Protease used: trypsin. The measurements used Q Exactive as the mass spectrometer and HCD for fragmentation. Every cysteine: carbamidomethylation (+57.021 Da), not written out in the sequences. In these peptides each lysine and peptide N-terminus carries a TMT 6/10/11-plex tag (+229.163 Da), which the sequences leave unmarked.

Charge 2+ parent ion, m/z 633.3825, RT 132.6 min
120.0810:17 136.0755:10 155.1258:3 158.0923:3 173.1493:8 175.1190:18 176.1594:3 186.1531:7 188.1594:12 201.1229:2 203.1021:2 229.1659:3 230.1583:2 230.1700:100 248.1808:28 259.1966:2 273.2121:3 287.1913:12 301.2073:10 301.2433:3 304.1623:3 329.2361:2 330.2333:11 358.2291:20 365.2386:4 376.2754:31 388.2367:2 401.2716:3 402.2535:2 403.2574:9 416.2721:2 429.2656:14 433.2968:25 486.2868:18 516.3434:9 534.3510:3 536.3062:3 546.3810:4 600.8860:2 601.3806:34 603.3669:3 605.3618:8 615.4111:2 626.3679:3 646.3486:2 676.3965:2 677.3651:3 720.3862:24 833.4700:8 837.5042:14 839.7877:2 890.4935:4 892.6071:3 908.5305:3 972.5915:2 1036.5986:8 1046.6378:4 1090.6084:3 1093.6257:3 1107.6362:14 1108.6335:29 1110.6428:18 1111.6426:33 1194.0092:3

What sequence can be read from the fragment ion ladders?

The neutral mass calculated from the precursor m/z 633.3825 and charge 2+ is 1264.750 Da.

From a start of water plus a proton (19.018), the y ions read from the C-terminal end:
y1 376.2754: +357.2576 = K(+229.16)
y2 433.2968: +57.0214 = G
y3 546.3810: +113.0842 = L/I
y ion 837.5042: +291.1232 = tentatively Q + Y, order unknown
What remains between the final y ion and the whole peptide (MH+)? 428.25 = tentatively A + Q, after taking off the terminal +229.16, order unknown

b-ion ladder, read starting at the N-terminus, from a single proton (1.007):
b1 287.1913: +286.1840 = G with the terminal +229.16
b2 358.2291: +71.0378 = A
b3 429.2656: +71.0365 = A
b4 486.2868: +57.0212 = G
b6 720.3862: +234.0994 = tentatively A + Y, or F + S, or H + P, order unknown
b7 833.4700: +113.0838 = L/I
b8 890.4935: +57.0235 = G
Remainder from the last b ion to MH+ minus water: 357.25 = K(+229.16)

These steps get as far as GAAG{234.0994}LGK, leaving the gaps open. Any L could be I.

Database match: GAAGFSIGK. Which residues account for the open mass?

234.0994 = FS (calculated 234.100)
Its calculated mass is 1264.755 Da, and the precursor gives 1264.750.

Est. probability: 0.99
Peak labels:
376.2754	y1
433.2968	y2
546.3810	y3
837.5042	y6
287.1913	b1
358.2291	b2
429.2656	b3
486.2868	b4
720.3862	b6
833.4700	b7
890.4935	b8
416.2721	y2-NH3
259.1966	a1
330.2333	a2
401.2716	a3
120.0810	imm F
230.1700	tag ion